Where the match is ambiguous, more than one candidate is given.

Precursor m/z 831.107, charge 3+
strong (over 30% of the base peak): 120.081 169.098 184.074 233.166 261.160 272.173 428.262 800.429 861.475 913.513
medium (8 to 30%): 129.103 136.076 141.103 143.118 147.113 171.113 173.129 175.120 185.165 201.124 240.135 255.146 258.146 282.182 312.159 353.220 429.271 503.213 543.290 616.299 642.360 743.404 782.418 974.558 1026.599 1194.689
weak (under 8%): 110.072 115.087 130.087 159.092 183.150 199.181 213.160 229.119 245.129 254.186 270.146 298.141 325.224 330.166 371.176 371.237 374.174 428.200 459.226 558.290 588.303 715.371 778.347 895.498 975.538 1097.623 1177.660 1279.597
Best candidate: GLSLMGGAFGTGFTPAILGTVDGVPR, 99%
Mods: none; Elemental formula: C112H179N29O33S; Monoisotopic mass: 2490.2941 Da; Share of listed intensity explained: 62%; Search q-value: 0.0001; Order taken from the database: G1-L2, L4-T14, P15-A16
Interpreted peaks: [(120.08, "F immonium"), (141.10, "internal-PA-CO"), (143.12, "a2"), (169.10, "internal-PA"), (171.11, "b2"), (173.13, "internal-LS-CO"), (175.12, "y1"), (201.12, "internal-LS"), (240.14, "b3-H2O"), (255.15, "y2-NH3"), (258.15, "b3"), (270.15, "internal-TPA"), (272.17, "y2"), (282.18, "internal-PAI"), (353.22, "b4-H2O"), (371.24, "y3"), (428.26, "y4"), (543.29, "y5"), (642.36, "y6"), (743.40, "y7"), (782.42, "y8-H2O"), (800.43, "y8"), (895.50, "y9-H2O"), (913.51, "y9"), (1026.60, "y10"), (1177.66, "y12-NH3"), (1194.69, "y12")]

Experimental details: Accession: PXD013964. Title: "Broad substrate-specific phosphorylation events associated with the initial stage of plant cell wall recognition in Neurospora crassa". Organism: Neurospora crassa. Sample conditions: strain: FGSC 2489; genotype: wild type; medium: Vogel's salts, pre-grown on 2% sucrose; treatment: D-xylose; dose: 2 mM; time: 2 minute. Enzyme: trypsin. The spectra were recorded on Q Exactive.